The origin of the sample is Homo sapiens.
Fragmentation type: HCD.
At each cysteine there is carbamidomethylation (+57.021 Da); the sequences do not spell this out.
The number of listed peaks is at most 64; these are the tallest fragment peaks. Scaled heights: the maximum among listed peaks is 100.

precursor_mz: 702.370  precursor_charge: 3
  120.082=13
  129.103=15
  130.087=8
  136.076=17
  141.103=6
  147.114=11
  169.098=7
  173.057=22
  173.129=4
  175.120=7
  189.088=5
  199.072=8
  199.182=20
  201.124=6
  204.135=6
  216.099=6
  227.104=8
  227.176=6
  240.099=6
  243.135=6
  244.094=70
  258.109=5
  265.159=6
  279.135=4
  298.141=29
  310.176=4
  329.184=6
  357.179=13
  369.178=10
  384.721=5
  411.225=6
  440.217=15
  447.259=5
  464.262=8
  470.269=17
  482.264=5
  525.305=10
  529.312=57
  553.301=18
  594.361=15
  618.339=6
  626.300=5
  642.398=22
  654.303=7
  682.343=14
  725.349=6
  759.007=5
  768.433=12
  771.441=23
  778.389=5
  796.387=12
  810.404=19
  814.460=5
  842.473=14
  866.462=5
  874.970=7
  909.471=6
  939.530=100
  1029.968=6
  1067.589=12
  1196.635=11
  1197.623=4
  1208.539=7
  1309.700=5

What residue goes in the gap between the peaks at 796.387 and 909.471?
The peaks are 113.084 apart, matching leucine or isoleucine (L/I) with residue mass 113.084.

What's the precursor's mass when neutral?
2104.088 Da, from (m/z − 1.00728) × 3.

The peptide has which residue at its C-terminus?
R (arginine).

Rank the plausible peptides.
DGALPEAAALEQPAELPASVR
Confidence in the match: confident, 99%

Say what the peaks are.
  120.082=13 unknown
  129.103=15 unknown
  130.087=8 unknown
  136.076=17 unknown
  141.103=6 int PA-CO
  147.114=11 unknown
  169.098=7 int PA
  173.057=22 b2
  173.129=4 unknown
  175.120=7 y1
  189.088=5 unknown
  199.072=8 unknown
  199.182=20 unknown
  201.124=6 unknown
  204.135=6 unknown
  216.099=6 a3
  227.104=8 int PE
  227.176=6 unknown
  240.099=6 int EQ-H2O
  243.135=6 int LE
  244.094=70 b3
  258.109=5 int EQ
  265.159=6 y5++
  279.135=4 unknown
  298.141=29 int PEA
  310.176=4 unknown
  329.184=6 a4
  357.179=13 b4
  369.178=10 int PEAA
  384.721=5 unknown
  411.225=6 int ALPE
  440.217=15 int PEAAA
  447.259=5 unknown
  464.262=8 unknown
  470.269=17 y9++
  482.264=5 unknown
  525.305=10 unknown
  529.312=57 y5
  553.301=18 int PEAAAL
  594.361=15 unknown
  618.339=6 unknown
  626.300=5 unknown
  642.398=22 y6
  654.303=7 unknown
  682.343=14 unknown
  725.349=6 b8
  759.007=5 unknown
  768.433=12 unknown
  771.441=23 y7
  778.389=5 unknown
  796.387=12 b9
  810.404=19 unknown
  814.460=5 unknown
  842.473=14 y8
  866.462=5 y17-NH3++
  874.970=7 y17++
  909.471=6 b10
  939.530=100 y9
  1029.968=6 unknown
  1067.589=12 y10
  1196.635=11 y11
  1197.623=4 unknown
  1208.539=7 unknown
  1309.700=5 unknown

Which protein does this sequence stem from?
DNA repair protein complementing XP-A cells (XPA, P23025), residues 5 to 25.

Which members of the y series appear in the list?
y1, y5, y6, y7, y8, y9, y10, y11 and y17.